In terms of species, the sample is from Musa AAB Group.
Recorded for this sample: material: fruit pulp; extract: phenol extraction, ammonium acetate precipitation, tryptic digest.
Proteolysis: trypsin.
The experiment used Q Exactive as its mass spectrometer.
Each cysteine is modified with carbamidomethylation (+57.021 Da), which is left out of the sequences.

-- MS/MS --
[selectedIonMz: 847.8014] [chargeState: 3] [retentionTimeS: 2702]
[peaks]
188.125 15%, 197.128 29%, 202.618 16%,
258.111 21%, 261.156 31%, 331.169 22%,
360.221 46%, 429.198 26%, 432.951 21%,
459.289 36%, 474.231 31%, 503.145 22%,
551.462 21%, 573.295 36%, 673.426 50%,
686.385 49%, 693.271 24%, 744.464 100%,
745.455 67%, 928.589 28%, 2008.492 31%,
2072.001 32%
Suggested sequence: GGYPVVIIAEDIEQEALATLVVNK (90%)
PTMs: none
Formula: C115H189N27O37
Precursor mass error: +3.4 ppm
Explained intensity: 61%
Neutral mass: 2540.382 Da
Residues whose order the peaks leave open: G1-V5, I8-E15, A16-L17, T19-L20, N23-K24
What each peak is:
744.464 → y7
673.426 → y6
686.385 → b7
360.221 → y3
459.289 → y4
573.295 → b6
261.156 → y2
474.231 → b5
197.128 → int PV
928.589 → y9
429.198 → int IAED